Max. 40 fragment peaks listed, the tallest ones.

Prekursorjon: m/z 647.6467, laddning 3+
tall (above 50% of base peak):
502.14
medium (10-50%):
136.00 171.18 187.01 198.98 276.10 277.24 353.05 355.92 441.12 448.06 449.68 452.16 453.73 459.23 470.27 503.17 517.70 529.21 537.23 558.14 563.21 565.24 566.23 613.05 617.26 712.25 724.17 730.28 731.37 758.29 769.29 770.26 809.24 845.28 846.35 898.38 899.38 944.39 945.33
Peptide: NTHVIM(ox)GEVVDIDPEEK - firm
Theoretical neutral mass: 1939.9197 Da; Backbone bonds with an ion: 12 of 16; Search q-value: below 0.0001; Protein's organism: Trichodesmium erythraeum
Fragment assignments:
198.98 b2-NH3
276.10 y2
353.05 b3
441.12 b8-NH3^2 or b8-H2O^2
449.68 b8^2
452.16 b4
502.14 y4
503.17 y4 M+1
537.23 a5
565.24 b5
566.23 b5 M+1
617.26 y5
712.25 b6
730.28 y6
769.29 b7
845.28 y7
898.38 b8
899.38 b8 M+1
944.39 y8
945.33 y8 M+1

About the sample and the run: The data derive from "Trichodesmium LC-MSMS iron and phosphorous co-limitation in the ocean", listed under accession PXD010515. Species sampled: Trichodesmium erythraeum IMS101. Sample details: strain: IMS101. Digestion enzyme: trypsin. The mass spectrometer used for acquisition was Orbitrap Fusion. Fragments were measured at unit resolution, so match them within 0.5 m/z.